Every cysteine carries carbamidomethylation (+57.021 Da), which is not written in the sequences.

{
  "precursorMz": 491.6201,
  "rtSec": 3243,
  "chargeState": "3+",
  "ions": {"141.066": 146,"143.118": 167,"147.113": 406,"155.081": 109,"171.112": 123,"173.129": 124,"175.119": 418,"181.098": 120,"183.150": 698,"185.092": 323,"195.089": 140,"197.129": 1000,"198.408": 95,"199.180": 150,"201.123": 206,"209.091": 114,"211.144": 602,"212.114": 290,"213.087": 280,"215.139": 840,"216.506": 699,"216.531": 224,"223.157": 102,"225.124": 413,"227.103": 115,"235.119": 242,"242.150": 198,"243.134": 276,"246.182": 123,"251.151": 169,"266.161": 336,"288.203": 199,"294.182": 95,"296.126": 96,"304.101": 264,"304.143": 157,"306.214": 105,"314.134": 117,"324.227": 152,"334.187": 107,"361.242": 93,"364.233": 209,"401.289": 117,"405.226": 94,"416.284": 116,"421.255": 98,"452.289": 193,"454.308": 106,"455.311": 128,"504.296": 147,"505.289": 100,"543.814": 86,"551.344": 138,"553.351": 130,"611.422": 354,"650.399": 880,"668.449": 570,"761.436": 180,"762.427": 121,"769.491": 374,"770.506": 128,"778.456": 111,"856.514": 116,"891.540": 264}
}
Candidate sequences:
1. ELEPLLQPHVAVK - very strong
Elemental formula: C68H113N17O19
Mass error: -0.9 ppm
Matched intensity: 30%
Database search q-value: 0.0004
Source protein: UDP-N-acetylglucosamine pyrophosphorylase 1 like 1 (UAP1L1, A0AAA9SCQ9)
Residues: 347-359
Organism: Bos taurus
Neutral mass: 1471.838 Da
Order not fixed by the main ion series: E1-L2, P4-L5, V10-A11
Interpreted peaks:
650.399  y6
215.139  a2
225.124  b2-H2O
147.113  y1
243.134  b2
891.540  y8
452.289  internal PLLQ
761.436  y7-NH3
324.227  internal PLL
504.296  internal PHVAV
551.344  y10 2+
553.351  y5
246.182  y2
416.284  y4
778.456  y7
334.187  internal PHV
405.226  internal PHVA

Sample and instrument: Source organism: Bos taurus. Recorded for this sample: material: anterior pituitary; treatment: high plane of nutrition; time: 21 weeks of age. Proteins were subjected to digestion with trypsin. Mass spectrometer Q Exactive HF, fragmentation HCD.